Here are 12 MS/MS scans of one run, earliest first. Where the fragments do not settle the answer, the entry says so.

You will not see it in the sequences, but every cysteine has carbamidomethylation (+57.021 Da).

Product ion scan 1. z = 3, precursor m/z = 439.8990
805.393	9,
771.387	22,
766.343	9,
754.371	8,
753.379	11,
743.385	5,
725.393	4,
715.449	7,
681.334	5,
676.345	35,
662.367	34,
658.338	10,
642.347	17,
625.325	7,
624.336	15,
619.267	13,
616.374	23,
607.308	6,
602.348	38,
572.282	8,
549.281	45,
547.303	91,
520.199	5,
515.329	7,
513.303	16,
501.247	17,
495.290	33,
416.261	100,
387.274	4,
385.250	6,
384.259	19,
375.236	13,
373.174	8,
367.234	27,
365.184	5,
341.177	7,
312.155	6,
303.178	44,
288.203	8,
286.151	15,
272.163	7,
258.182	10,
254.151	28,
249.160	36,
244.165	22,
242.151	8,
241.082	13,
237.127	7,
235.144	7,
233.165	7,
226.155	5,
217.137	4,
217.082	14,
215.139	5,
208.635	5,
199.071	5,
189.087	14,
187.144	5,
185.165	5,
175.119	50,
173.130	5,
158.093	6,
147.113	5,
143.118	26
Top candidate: EK[Methyl]LQEEMLQR
Match probability: 70%
Also possible: E[Methyl]KLQEEMLQR [15%]
The doubt is over which residue is modified.
From protein: Vimentin (VIM, P08670); Position in protein: 187-196
Interpreted peaks for the leading candidate: y3 at 416.261; y4 at 547.303; y1 at 175.119; y2 at 303.178; y5 at 676.345; b4-H2O at 495.290; b2-H2O at 254.151; b3-H2O at 367.234; b6 at 771.387; a2 at 244.165; int(K[Methyl]LQ) at 384.259; b5 at 642.347; b4 at 513.303; b5-H2O at 624.336; y2-NH3 at 286.151; b6-H2O at 753.379; y5-H2O at 658.338; y6 at 805.393; b6-NH3 at 754.371; b9 2+ at 572.282; int(LQ) at 242.151; b2 at 272.163; b5-NH3 at 625.325; y1-NH3 at 158.093; b3 at 385.250; y3 2+ at 208.635

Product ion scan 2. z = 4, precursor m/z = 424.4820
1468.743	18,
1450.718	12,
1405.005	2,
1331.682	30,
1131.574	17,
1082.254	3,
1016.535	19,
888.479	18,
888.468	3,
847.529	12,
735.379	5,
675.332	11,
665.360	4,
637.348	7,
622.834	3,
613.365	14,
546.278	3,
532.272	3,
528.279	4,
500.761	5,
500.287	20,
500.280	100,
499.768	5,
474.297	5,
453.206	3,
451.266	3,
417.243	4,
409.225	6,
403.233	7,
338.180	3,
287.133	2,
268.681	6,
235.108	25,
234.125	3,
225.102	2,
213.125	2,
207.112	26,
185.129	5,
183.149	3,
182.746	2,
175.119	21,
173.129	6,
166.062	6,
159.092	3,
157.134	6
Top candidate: LLHSLDQAK[Methyl]EELER
Match probability: 90%
Mods: methylation on K9; Elemental formula: C73H123N21O25; Theoretical neutral mass: 1693.8999 Da; Precursor error: -0.6 ppm; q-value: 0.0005; From protein: Laminin subunit alpha-5 (LAMA5, O15230); Position in protein: 2443-2456
Interpreted peaks: y11 at 1331.682; y1 at 175.119; y8 at 1016.535; y12 at 1468.743; y7 at 888.479; y9 at 1131.574; y12-H2O at 1450.718; y5 at 675.332; y6 2+ at 409.225; y8-H2O 2+ at 499.768; y3 at 417.243; y4-H2O at 528.279; b4 at 451.266; y10 2+ at 622.834; int(LHS) at 338.180; int(HSLD) at 453.206; y2-NH3 at 287.133

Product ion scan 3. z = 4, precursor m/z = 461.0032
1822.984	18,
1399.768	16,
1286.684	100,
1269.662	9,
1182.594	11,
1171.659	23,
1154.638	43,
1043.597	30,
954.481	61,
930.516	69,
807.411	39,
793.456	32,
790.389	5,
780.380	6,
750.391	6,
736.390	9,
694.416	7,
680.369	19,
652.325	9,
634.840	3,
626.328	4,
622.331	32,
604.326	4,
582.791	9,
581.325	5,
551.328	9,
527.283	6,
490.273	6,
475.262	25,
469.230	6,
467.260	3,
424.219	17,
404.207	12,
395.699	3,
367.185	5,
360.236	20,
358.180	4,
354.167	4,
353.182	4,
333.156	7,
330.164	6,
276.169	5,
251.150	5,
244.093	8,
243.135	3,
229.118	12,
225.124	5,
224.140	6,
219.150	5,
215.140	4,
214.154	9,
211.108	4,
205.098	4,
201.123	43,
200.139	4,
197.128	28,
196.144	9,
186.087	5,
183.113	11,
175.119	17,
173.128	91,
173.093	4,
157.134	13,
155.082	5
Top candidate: QLEAIDQLHLEYAK[Methyl]R
Match probability: 85%
Mods: methylation on K14; Elemental formula: C82H133N23O25; Theoretical neutral mass: 1839.9843 Da; Precursor error: -0.3 ppm; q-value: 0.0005; From protein: Alpha-actinin-4 (ACTN4, O43707); Position in protein: 522-536
Interpreted peaks: y10 at 1286.684; y7 at 930.516; y9-NH3 at 1154.638; int(ID-CO) at 201.123; y6 at 793.456; y8 at 1043.597; y9 at 1171.659; y5 at 680.369; y1 at 175.119; b4-H2O at 424.219; y11 at 1399.768; int(ID) at 229.118; y4 at 551.328; b6-H2O at 652.325; y10-NH3 at 1269.662; a2 at 214.154; int(DQ) at 244.093; b2-H2O at 224.140; b2-NH3 at 225.124; int(LH) at 251.150; y4 2+ at 276.169; b3-NH3 at 354.167; b3-H2O at 353.182; int(LE-CO) at 215.140; int(LE) at 243.135; y11 3+ at 467.260; y10-H2O 2+ at 634.840

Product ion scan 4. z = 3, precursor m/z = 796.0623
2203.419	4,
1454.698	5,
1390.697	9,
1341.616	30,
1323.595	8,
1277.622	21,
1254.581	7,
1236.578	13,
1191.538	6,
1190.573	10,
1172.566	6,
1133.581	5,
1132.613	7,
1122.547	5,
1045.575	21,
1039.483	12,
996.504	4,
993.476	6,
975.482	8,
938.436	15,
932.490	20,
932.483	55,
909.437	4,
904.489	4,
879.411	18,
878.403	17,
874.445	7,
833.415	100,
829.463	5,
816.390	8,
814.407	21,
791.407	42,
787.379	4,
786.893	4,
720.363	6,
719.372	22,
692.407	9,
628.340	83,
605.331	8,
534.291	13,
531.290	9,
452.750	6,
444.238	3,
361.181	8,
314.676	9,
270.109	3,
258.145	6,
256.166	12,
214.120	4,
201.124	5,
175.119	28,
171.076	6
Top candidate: K[Methyl]DLYANNVLSGGTTM[Oxidation]YPGIADR
Match probability: 75%
Also possible: KD[Methyl]LYANNVLSGGTTM[Oxidation]YPGIADR [10%]
The doubt is over which residue is modified.
Interpreted peaks for the leading candidate: b7 at 833.415; y6 at 628.340; b8 at 932.483; y7 at 791.407; y13 at 1341.616; y1 at 175.119; b6 at 719.372; y13-CH4SO at 1277.622; b9 at 1045.575; y8 at 938.436; b4 at 534.291; y12-H2O at 1236.578; y9 at 1039.483; y14-CH4SO at 1390.697; y5 at 531.290; y6 2+ at 314.676; y13-H2O at 1323.595; b5 at 605.331; y3 at 361.181; b7-NH3 at 816.390; b10 at 1132.613; y8-CH4SO at 874.445; y12 at 1254.581; b2 at 258.145; int(LS) at 201.124; y21 2+ at 1122.547; y14 at 1454.698; a8 at 904.489; int(NV) at 214.120

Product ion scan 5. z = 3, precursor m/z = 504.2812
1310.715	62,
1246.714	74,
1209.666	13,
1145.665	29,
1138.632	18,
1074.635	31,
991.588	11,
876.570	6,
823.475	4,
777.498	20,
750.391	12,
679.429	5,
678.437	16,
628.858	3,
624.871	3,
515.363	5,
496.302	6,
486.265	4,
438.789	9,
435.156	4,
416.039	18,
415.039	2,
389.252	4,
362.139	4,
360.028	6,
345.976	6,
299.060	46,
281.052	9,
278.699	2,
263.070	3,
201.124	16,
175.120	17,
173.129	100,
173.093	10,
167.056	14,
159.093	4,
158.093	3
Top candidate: TVTAM[Oxidation]DVVYALK[Dimethyl]R
Match probability: 85%
Mods: oxidation on M5 and dimethylation on K12; Elemental formula: C67H115N17O20S; Theoretical neutral mass: 1509.8225 Da; Precursor error: -0.5 ppm; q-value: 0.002; From protein: Histone H4 (H4C1, P62805); Position in protein: 81-93
Interpreted peaks: a2 at 173.129; y11-CH4SO at 1246.714; y11 at 1310.715; y9-CH4SO at 1074.635; y10-CH4SO at 1145.665; y6 at 777.498; y9 at 1138.632; y1 at 175.120; b2 at 201.124; y5 at 678.437; y10 at 1209.666; y8 at 991.588; int(TA) at 173.093; y7 2+ at 438.789; y7 at 876.570; y8 2+ at 496.302; y4 at 515.363; int(TAM[Oxidation]D) at 435.156; y6 2+ at 389.252; int(M[Oxidation]DV) at 362.139; int(M[Oxidation]D) at 263.070; y1-NH3 at 158.093

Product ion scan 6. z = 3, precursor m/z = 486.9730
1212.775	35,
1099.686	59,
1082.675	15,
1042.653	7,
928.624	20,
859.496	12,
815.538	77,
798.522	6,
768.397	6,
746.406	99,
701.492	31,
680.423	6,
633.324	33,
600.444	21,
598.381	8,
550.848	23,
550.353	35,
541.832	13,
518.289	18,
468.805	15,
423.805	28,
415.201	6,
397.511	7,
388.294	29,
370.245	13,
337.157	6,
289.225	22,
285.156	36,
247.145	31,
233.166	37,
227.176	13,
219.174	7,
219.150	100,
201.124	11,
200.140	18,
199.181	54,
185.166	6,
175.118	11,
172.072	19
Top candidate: VFIGNLNTLVVK[Methyl]K
Match probability: 80%
Also possible: VFIGNLNTLVVKK[Methyl] [10%]
The doubt is over which residue is modified.
Interpreted peaks for the leading candidate: a2 at 219.150; y7 at 815.538; y10 at 1099.686; int(IGN) at 285.156; y10 2+ at 550.353; y11 at 1212.775; y6 at 701.492; b2 at 247.145; y3 at 388.294; y2 at 289.225; y5 at 600.444; y8 at 928.624; int(GN) at 172.072; y10-NH3 at 1082.675; y10-NH3 2+ at 541.832; y11-NH3 2+ at 598.381; y9 at 1042.653; y12 2+ at 680.423; y7-NH3 at 798.522

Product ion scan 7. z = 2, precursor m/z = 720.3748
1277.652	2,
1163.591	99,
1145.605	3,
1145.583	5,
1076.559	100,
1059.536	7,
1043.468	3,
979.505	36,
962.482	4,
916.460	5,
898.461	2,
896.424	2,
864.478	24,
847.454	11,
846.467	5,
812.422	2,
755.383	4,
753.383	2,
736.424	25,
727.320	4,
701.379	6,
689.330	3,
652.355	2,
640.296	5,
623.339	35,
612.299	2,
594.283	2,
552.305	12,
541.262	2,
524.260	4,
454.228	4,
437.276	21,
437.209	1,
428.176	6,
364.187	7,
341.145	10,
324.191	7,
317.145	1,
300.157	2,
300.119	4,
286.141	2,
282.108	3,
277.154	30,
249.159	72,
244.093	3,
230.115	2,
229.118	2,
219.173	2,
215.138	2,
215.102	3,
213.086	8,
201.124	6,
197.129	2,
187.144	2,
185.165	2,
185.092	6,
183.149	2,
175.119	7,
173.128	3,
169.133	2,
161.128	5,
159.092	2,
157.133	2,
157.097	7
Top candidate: unidentified

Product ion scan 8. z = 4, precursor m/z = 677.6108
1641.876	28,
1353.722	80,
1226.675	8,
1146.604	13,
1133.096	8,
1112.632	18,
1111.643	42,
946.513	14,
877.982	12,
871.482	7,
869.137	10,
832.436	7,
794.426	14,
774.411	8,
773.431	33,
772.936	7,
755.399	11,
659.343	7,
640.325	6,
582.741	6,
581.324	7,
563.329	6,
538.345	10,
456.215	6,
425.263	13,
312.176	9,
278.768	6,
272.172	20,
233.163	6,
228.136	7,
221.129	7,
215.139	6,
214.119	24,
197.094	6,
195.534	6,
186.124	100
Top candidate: NVNVQNFHISWK[Methyl]DGLAFNALIHR
Match probability: 35%
Interpreted peaks: a2 at 186.124; y10 at 1111.643; y14 at 1641.876; b2 at 214.119; y16 2+ at 946.513; y3 at 425.263; y15 2+ at 877.982; y4 at 538.345; y2 at 312.176; b20-H2O 2+ at 1133.096; y11 at 1226.675; int(VQ) at 228.136; b2-NH3 at 197.094

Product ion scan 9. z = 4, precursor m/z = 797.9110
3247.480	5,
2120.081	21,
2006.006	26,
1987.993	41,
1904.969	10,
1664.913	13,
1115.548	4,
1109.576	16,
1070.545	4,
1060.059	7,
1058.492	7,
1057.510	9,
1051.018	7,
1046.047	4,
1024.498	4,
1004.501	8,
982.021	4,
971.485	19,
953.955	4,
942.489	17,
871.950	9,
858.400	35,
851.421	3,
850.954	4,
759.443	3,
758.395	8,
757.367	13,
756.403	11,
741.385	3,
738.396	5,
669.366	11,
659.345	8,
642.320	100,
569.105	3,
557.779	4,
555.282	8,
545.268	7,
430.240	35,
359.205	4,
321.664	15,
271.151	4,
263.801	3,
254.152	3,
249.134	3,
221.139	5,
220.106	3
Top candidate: unidentified

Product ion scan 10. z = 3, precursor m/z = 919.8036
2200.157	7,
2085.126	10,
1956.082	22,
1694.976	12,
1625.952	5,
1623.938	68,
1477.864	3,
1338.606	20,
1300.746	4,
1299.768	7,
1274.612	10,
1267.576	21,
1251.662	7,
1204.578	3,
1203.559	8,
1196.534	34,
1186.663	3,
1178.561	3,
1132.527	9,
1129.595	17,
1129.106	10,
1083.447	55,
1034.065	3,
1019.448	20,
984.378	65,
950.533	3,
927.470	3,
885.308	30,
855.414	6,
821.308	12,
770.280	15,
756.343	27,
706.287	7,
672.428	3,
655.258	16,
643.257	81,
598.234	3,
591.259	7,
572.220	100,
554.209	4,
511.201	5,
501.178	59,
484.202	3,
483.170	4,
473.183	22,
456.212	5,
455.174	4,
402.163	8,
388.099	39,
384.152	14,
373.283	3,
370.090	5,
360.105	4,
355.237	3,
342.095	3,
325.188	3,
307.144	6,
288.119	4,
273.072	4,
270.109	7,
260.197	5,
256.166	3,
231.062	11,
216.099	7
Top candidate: DATNVGDEGGFAPNILENK[Methyl]EGLELLK
Match probability: 60%
Also possible: DATNVGDEGGFAPNILE[Methyl]NKEGLELLK [15%]; DATNVGDEGGFAPNILENKE[Methyl]GLELLK [15%]
The doubt is over which residue is modified.
From protein: Alpha-enolase (ENO1, P06733); Position in protein: 203-228
Interpreted peaks for the leading candidate: y14 at 1623.938; y18 at 1956.082; b7-H2O at 655.258; b4-H2O at 384.152; y15 at 1694.976; y21 2+ at 1129.106; y19 at 2085.126; b4 at 402.163; y11 at 1299.768; y20 at 2200.157; b3-H2O at 270.109; y2 at 260.197; b3 at 288.119; b5-NH3 at 484.202; y10 at 1186.663; y3 at 373.283; int(PNI) at 325.188; y19-H2O 2+ at 1034.065; y6 at 672.428

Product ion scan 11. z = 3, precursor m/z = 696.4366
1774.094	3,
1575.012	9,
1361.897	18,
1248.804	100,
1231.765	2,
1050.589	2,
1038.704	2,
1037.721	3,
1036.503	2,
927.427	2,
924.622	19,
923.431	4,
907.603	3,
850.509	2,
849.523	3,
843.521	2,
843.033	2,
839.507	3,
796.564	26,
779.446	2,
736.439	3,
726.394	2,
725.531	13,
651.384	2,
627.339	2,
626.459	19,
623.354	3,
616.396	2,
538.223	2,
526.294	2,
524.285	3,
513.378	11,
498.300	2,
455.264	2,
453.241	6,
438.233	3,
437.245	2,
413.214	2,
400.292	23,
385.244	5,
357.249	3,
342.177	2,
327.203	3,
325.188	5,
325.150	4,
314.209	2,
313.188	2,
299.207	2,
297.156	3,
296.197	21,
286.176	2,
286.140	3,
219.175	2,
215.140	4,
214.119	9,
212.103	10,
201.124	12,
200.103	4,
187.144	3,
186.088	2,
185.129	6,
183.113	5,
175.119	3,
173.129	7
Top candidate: VTIAQGGVLPNIQAVLLPK[Dimethyl]K
Match probability: 80%
Also possible: VTIAQGGVLPNIQAVLLPKK[Dimethyl] [5%]
The doubt is over which residue is modified.
Interpreted peaks for the leading candidate: y11 at 1248.804; y7 at 796.564; y3 at 400.292; b3-H2O at 296.197; y8 at 924.622; y5 at 626.459; y12 at 1361.897; y6 at 725.531; b2 at 201.124; y4 at 513.378; int(PN) at 212.103; y15 at 1575.012; int(GGV) at 214.119; a2 at 173.129; int(IA) at 185.129; b2-H2O at 183.113; int(LPN) at 325.188; b4 at 385.244; int(AQ) at 200.103; int(TI) at 215.140; int(PNIQA) at 524.285; int(GGVL) at 327.203; int(TI-CO) at 187.144; y17 at 1774.094; y8-NH3 at 907.603; b9 at 839.507; a4 at 357.249; y9 at 1037.721; int(PNIQAV) at 623.354; y11-NH3 2+ at 616.396; int(IAQ) at 313.188; int(QGGV) at 342.177; int(TIA) at 286.176; b7 at 627.339; y11-NH3 at 1231.765; int(QG) at 186.088; y16-NH3 2+ at 843.521; b3 at 314.209; b11 at 1050.589

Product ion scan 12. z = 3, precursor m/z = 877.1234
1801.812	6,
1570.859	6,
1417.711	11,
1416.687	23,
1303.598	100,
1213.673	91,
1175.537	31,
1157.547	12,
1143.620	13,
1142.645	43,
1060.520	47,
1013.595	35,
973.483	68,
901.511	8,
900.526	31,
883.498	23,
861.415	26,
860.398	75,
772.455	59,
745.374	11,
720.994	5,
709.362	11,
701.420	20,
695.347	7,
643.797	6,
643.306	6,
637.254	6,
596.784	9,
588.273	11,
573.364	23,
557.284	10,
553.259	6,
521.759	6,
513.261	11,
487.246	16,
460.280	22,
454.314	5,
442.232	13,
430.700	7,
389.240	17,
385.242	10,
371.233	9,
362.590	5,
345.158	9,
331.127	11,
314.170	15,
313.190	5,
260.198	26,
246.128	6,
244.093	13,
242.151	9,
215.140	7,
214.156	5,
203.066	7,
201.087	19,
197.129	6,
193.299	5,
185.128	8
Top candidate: K[Methyl]LEGDSTDLSDQIAELQAQIAELK
Match probability: 65%
Also possible: KLE[Methyl]GDSTDLSDQIAELQAQIAELK [15%]
The doubt is over which residue is modified.
From protein: Myosin-9 (MYH9, P35579); Position in protein: 1052-1075
Interpreted peaks for the leading candidate: b12 at 1303.598; y11 at 1213.673; b8 at 860.398; b9 at 973.483; y7 at 772.455; b10 at 1060.520; y10 at 1142.645; y9 at 1013.595; b11 at 1175.537; y8 at 900.526; y2 at 260.198; y8-NH3 at 883.498; y5 at 573.364; b13 at 1416.687; y4 at 460.280; y6 at 701.420; int(AE) at 201.087; y3 at 389.240; b9 2+ at 487.246; int(IAE) at 314.170; int(QIAE) at 442.232; int(DQ) at 244.093; b11-H2O at 1157.547; b11 2+ at 588.273; b7 at 745.374; int(SDQ) at 331.127; b3 at 385.242; b5 at 557.284; y3-H2O at 371.233; int(QI) at 242.151; int(IA) at 185.128; b8 2+ at 430.700; int(DS) at 203.066; b12-H2O 2+ at 643.306; b10-H2O 2+ at 521.759; b12-NH3 2+ at 643.797; int(QIA) at 313.190; int(QI-CO) at 214.156

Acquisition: The sample was taken from Homo sapiens. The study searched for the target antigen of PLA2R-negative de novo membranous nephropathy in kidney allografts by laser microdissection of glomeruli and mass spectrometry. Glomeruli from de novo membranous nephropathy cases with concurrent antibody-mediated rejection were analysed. Enzyme: trypsin. Note that the instrument was Q Exactive.